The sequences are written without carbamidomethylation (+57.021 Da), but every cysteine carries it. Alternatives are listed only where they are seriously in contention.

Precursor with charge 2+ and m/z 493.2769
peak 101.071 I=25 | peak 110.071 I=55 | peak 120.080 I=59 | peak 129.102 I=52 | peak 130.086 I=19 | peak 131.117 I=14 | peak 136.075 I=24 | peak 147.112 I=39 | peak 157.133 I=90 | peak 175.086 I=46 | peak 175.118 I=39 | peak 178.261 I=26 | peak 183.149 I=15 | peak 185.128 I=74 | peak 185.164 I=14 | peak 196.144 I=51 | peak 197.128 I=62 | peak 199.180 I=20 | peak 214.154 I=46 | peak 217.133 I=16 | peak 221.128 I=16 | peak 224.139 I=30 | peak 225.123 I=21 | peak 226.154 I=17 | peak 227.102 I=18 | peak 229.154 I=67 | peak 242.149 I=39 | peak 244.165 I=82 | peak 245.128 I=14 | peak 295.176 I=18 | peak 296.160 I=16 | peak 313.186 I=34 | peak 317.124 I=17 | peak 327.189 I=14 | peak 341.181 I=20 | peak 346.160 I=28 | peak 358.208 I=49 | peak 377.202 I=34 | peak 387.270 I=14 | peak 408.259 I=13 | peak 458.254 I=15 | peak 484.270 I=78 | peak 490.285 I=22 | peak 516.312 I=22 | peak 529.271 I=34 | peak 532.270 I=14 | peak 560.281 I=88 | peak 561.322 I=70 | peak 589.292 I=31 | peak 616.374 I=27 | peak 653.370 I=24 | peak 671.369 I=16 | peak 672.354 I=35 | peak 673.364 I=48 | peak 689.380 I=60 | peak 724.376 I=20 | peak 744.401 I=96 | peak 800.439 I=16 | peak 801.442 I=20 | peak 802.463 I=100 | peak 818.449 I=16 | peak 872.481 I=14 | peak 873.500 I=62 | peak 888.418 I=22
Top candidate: QLALW[Oxidation]NPK
How sure: high
Other possibilities: -
Elemental formula: C46H72N12O12; Theoretical neutral mass: 984.5393 Da; Precursor error: -0.0 ppm; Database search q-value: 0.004; Source protein: Coronin-1C (CORO1C, Q9ULV4); Taxon: Homo sapiens; Neutral mass: 984.539 Da
Peak labels: y1 = 147.112, y2 = 244.165, y3 = 358.208, y4 = 560.281, y5 = 673.364, y6 = 744.401, b2 = 242.149, b3 = 313.186, y1-H2O = 129.102, y1-NH3 = 130.086, y2-H2O = 226.154, y3-NH3 = 341.181, b2-H2O = 224.139, b2-NH3 = 225.123, b3-H2O = 295.176, b3-NH3 = 296.160, b4-H2O = 408.259, b6-H2O = 724.376, a1 = 101.071, a2 = 214.154, precursor-H2O^2+ = 484.270

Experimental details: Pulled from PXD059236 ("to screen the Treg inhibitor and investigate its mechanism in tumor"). The sample was taken from Homo sapiens. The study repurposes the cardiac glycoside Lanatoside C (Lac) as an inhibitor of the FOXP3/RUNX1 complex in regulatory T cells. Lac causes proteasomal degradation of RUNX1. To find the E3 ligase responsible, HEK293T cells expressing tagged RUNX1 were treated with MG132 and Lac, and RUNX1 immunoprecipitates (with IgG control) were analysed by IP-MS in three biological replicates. Sample details: strain: HEK293T expressing RUNX1-Clu-Myc; genotype: overexpression of RUNX1-Clu-Myc; treatment: MG132 then Lanatoside C; dose: MG132 5 µM; time: MG132 1 h, then Lanatoside C 6 h. Digestion: trypsin. The peptide ions were fragmented by HCD; the mass spectrometer was Orbitrap Fusion Lumos.